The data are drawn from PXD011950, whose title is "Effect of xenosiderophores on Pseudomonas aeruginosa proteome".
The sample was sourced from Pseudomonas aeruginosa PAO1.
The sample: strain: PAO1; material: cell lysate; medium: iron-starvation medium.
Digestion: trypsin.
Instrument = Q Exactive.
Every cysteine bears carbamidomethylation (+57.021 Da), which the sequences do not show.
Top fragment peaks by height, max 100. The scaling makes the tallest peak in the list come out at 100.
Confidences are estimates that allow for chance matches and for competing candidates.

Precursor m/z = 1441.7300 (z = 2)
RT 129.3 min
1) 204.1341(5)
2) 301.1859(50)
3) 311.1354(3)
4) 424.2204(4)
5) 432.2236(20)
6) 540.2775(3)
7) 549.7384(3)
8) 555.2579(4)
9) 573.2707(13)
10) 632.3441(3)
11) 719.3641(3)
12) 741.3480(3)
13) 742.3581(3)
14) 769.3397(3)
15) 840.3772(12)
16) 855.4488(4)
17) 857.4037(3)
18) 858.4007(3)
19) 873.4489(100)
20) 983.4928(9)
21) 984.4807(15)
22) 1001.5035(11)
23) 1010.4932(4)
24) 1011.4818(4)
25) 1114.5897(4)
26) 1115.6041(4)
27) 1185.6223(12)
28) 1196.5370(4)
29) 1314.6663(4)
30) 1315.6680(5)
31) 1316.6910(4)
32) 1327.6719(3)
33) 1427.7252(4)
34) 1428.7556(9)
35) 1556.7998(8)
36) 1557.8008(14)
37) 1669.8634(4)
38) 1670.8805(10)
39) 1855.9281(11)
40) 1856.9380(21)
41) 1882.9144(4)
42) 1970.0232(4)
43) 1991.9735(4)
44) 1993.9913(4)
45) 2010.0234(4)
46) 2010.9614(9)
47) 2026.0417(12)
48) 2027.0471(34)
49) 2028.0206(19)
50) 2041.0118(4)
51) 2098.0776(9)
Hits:
  WMNSGPLAGLGEIELEALQPGSSIMPGK: near certain, 99%
Modified residues: none; Chemical formula: C127H204N32O40S2; Theoretical neutral mass: 2881.4354 Da; Share of listed intensity explained: 71%; Backbone bonds with an ion: 14 of 27; From protein: Fumarate hydratase class II 2 (fumC2, Q51404); Taxon: Pseudomonas aeruginosa; Neutral mass: 2881.445 Da
Peak identities: 204.1341 is y2, 301.1859 is y3, 432.2236 is y4, 573.2707 is int. PGSSIM, 632.3441 is y6, 719.3641 is y7, 769.3397 is b7-NH3, 840.3772 is b8-NH3, 855.4488 is y9-H2O, 857.4037 is b8, 858.4007 is b8 isotope, 873.4489 is y9, 983.4928 is y10-H2O, 984.4807 is y10-NH3, 1001.5035 is y10, 1010.4932 is b10-NH3, 1114.5897 is y11, 1185.6223 is y12, 1196.5370 is b12-NH3, 1314.6663 is y13, 1315.6680 is y13 isotope, 1556.7998 is y15, 1557.8008 is y15 isotope, 1669.8634 is y16, 1855.9281 is y18, 1856.9380 is y18 isotope, 1991.9735 is b19-H2O, 2010.0234 is b19, 2026.0417 is y20